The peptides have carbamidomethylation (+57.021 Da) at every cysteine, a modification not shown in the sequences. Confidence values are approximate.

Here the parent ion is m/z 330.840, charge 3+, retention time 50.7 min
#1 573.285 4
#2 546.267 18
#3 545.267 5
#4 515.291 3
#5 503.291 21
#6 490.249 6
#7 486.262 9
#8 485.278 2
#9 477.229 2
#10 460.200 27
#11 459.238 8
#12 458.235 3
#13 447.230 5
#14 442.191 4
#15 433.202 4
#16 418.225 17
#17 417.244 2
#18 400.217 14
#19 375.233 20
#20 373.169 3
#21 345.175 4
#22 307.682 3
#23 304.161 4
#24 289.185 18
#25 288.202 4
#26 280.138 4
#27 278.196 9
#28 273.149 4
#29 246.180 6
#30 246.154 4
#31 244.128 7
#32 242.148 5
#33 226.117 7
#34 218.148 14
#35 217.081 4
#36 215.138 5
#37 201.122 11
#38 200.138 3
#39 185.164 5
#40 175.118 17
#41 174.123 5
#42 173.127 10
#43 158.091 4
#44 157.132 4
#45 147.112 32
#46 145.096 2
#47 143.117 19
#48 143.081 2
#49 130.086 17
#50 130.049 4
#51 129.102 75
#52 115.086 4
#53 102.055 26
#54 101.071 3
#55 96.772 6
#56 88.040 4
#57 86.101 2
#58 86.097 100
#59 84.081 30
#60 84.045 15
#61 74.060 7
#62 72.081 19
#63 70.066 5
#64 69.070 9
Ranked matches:
- DKTDIEAAK | 99%
PTMs: none
Calculated mass: 989.5029 Da
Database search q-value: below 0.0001
Neutral mass: 989.498 Da
Fragment ions: 147.112 y1; 74.060 y1(2+); 218.148 y2; 289.185 y3; 145.096 y3(2+); 418.225 y4; 244.128 b2; 345.175 b3; 460.200 b4; 573.285 b5; 129.102 y1-H2O; 130.086 y1-NH3; 200.138 y2-H2O; 201.122 y2-NH3; 400.217 y4-H2O; 226.117 b2-H2O; 442.191 b4-H2O; 88.040 a1; 115.086 AA-CO internal; 143.081 AA internal; 217.081 TD internal; 84.045 E-H2O immonium; 84.081 K-NH3 immonium; 86.097 L/I immonium; 102.055 E immonium

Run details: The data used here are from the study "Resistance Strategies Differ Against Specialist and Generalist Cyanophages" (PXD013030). Sample details: organism: Synechococcus; treatment: cyanophage infection. Digestion enzyme: trypsin. Instrument and fragmentation method: Q Exactive, HCD.